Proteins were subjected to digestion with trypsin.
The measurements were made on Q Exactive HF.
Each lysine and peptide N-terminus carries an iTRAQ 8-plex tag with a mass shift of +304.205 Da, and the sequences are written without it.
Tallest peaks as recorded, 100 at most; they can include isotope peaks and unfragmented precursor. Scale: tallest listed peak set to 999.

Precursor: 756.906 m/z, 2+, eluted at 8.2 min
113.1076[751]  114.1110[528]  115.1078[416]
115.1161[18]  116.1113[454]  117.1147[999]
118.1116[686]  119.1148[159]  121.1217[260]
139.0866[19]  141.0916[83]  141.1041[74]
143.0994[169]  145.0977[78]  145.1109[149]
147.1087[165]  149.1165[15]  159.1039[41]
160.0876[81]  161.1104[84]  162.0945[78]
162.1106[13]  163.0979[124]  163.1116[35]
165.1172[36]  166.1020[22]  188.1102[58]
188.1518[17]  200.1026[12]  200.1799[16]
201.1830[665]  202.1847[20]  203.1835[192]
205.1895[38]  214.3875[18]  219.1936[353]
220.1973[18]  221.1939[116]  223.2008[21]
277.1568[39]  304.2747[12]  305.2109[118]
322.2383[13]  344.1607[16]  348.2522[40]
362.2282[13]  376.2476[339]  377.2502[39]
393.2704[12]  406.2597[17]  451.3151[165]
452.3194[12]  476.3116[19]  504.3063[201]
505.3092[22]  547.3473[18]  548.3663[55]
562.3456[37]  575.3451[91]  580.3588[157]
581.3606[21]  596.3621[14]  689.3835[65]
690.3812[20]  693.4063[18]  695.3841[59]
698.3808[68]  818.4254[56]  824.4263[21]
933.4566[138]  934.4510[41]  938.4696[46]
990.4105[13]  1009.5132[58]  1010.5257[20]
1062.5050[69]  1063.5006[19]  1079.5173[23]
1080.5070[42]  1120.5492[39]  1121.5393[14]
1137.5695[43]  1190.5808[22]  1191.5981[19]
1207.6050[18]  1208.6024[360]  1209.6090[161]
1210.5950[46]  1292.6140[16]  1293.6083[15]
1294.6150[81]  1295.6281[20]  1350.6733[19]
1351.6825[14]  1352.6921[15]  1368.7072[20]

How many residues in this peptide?
The peptide has 8 residues.

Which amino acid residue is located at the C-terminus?
Residue: lysine (K).

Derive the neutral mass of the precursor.
1511.797 Da, from (m/z − 1.00728) × 2.

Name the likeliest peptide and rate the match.
AQANEDEK (almost certain)

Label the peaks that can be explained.
tag reporter 117.1147 | tag reporter 113.1076 | tag reporter 118.1116 | tag reporter 114.1110 | tag reporter 116.1113 | tag reporter 115.1078 | b1 376.2476 | tag reporter 121.1217 | b2 504.3063 | y1 451.3151 | tag reporter 119.1148 | y2 580.3588 | b6 933.4566 | cleaved tag 305.2109 | b3 575.3451 | b7 1062.5050 | b4 689.3835 | y3 695.3841 | y6 1009.5132 | b5 818.4254 | y5 938.4696 | y7 1137.5695 | a1 348.2522 | b1 isotope 377.2502 | y7-17 1120.5492 | y2-18 562.3456 | b2 isotope 505.3092 | y2 isotope 581.3606 | y4 824.4263 | b4 isotope 690.3812 | a2 476.3116 | b7 isotope 1063.5006 | a3 547.3473 | tag reporter 115.1161 | y1 isotope 452.3194

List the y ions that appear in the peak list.
y1, y2, y3, y4, y5, y6 and y7.

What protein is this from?
Cofilin 1 (A0A3Q1EH62), residues 28 to 35; number of other genes with the same peptide: 1.